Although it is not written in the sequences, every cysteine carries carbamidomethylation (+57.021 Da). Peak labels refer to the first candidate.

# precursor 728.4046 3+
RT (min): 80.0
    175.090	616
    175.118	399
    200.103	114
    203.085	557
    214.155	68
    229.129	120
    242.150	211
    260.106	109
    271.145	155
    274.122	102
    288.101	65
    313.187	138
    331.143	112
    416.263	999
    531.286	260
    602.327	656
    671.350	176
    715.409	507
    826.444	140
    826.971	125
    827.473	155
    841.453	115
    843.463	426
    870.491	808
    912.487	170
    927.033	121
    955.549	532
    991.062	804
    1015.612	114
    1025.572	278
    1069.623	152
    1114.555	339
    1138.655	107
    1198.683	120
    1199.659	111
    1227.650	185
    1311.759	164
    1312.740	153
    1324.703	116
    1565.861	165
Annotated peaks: 175.118 y1; 416.263 y4; 531.286 y5; 602.327 y6; 715.409 y7; 843.463 y8; 1069.623 y10; 1198.683 y11; 1311.759 y12; 870.491 y16 2+; 927.033 y17 2+; 955.549 y18 2+; 991.062 y19 2+; 203.085 b2; 274.122 b3; 331.143 b4; 1114.555 b11; 1227.650 b12; 826.971 b16 2+; 229.129 y2-NH3; 826.444 y8-NH3; 175.090 a2; 1199.659 a12; 214.155 internal LQ-CO; 242.150 internal LQ; 260.106 internal MAG; 313.187 internal QIA; 827.473 b16 2+ 13C
Leading candidate: AMAGISANRLELLQIADAVAR
Certainty: confident
Could also be: n/a
Mods: none
Error: +1.3 ppm
Backbone bonds with an ion: 14 of 20
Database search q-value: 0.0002
Observed mass: 2182.192 Da
Residues the ladder does not order: A1-M2, S6-R9, A18-A20

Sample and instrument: organism=Hyphomicrobium sp. MC8b. The proteins underwent trypsin digestion. Run on Q Exactive HF.